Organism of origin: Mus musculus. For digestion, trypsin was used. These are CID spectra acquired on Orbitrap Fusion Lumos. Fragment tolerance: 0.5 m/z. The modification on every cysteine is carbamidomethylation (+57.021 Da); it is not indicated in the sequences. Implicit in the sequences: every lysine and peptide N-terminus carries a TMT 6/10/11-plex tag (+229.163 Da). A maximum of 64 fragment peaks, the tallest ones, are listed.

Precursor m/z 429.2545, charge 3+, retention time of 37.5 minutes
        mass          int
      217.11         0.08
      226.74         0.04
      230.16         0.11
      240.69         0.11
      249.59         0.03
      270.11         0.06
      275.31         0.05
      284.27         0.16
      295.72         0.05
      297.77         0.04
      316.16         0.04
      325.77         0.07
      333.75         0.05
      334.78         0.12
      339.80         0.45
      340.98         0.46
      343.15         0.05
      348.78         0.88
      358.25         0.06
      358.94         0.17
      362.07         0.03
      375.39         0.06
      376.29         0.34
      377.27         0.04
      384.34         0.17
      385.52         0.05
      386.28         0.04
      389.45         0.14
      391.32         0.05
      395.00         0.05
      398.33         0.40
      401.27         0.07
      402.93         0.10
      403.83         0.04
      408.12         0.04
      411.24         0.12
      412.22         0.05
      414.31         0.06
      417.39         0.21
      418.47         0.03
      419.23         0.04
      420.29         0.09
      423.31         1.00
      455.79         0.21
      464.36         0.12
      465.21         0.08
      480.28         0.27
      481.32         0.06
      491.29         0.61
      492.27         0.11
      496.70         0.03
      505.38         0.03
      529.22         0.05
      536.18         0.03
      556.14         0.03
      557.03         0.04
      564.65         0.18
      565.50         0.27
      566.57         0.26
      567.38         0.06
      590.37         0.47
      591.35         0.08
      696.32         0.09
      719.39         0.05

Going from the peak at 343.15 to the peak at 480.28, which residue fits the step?
The difference is 137.13, which corresponds to histidine (H), residue mass 137.06.

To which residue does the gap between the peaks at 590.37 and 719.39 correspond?
The gap equals 129.02 and corresponds to glutamate (E), which has a residue mass of 129.04.

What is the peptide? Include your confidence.
LHSEVDK
Probability correct: 0.98

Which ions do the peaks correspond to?
240.69 → b(2)^2+
284.27 → b(3)^2+
339.80 → b(4)-H2O^2+
343.15 → b(1)
348.78 → b(4)^2+
376.29 → y(1)
377.27 → y(1) isotope
389.45 → b(5)-H2O^2+
398.33 → b(5)^2+
423.31 → prec-H2O^3+
455.79 → b(6)^2+
480.28 → b(2)
481.32 → b(2) isotope
491.29 → y(2)
492.27 → y(2) isotope
590.37 → y(3)
591.35 → y(3) isotope
696.32 → b(4)
719.39 → y(4)

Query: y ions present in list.
y1, y2, y3 and y4.

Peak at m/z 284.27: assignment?
The peak at m/z 284.27 belongs to b(3)^2+, i.e. the first 3 residues (LHS), charge 2+.

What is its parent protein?
Phosphatidylinositol 3,4,5-trisphosphate 5-phosphatase 2 (Inppl1, Q6P549), residues 218 to 224.